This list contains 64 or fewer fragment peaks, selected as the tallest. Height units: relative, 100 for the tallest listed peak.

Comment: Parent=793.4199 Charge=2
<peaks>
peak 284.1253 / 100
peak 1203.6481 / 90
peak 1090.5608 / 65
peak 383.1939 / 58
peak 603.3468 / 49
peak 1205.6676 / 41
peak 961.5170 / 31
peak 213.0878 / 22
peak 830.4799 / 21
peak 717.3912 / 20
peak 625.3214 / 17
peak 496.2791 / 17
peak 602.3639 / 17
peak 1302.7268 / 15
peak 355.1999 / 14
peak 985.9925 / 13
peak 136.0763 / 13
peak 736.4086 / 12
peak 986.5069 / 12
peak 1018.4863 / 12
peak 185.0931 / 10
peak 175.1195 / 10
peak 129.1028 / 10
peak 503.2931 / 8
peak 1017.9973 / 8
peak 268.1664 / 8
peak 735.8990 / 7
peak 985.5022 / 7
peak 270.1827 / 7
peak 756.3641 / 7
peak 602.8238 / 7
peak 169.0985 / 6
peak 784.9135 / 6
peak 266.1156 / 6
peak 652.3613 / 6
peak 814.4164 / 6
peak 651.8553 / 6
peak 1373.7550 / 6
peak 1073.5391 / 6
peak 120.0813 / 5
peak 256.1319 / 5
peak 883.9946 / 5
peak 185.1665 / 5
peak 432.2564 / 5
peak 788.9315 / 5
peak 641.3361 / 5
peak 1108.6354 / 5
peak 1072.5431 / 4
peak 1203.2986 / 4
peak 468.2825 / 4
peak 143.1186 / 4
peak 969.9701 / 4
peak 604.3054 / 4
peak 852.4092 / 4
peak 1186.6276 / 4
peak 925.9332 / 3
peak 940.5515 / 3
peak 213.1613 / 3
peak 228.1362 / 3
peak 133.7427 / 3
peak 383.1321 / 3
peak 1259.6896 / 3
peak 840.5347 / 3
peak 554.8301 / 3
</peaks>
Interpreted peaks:
| m/z | ion |
|---|---|
| 175.1195 | y1 +R |
| 432.2564 | y3 +KE |
| 503.2931 | y4 +A |
| 602.3639 | y5 +V |
| 717.3912 | y6 +D |
| 830.4799 | y7 +I |
| 961.5170 | y8 +M |
| 1090.5608 | y9 +E |
| 1203.6481 | y10 +L |
| 1302.7268 | y11 +V |
| 651.8553 | y11++ |
| 1373.7550 | y12 +A |
| 735.8990 | y13++ +P |
| 213.0878 | b2 +DP |
| 284.1253 | b3 +A |
| 383.1939 | b4 +V |
| 496.2791 | b5 +L |
| 625.3214 | b6 +E |
| 756.3641 | b7 +M |
| 1072.5431 | y9-H2O |
| 1073.5391 | y9-NH3 |
| 1186.6276 | y10-NH3 |
| 266.1156 | b3-H2O |
| 185.0931 | a2 |
| 256.1319 | a3 |
| 355.1999 | a4 |
| 468.2825 | a5 |
| 784.9135 | parent-NH3++ |
| 169.0985 | int. PA |
| 185.1665 | int. VL-CO |
| 213.1613 | int. VL |
| 268.1664 | int. PAV |
| 641.3361 | int. PAVLEM |
| 652.3613 | y11++ iso1 |
Interpretation: DPAVLEMIDVAKER, 0.99
Modifications: none
Elemental formula: C68H116N18O23S
Mass error: +4.5 ppm
Cleavages seen: 12 of 13
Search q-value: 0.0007
Precursor neutral mass: 1584.825 Da
Peptide ends: one end was not made by the enzyme

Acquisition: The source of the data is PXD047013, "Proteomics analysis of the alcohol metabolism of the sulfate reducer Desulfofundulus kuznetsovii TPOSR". The origin of the sample is Desulfofundulus sp. TPOSR. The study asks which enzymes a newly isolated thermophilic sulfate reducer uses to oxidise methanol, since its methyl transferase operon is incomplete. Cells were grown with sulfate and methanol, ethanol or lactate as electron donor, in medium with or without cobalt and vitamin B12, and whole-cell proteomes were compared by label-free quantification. Enzyme: trypsin. The peptide ions were fragmented by HCD; the mass spectrometer was Orbitrap Exploris 480.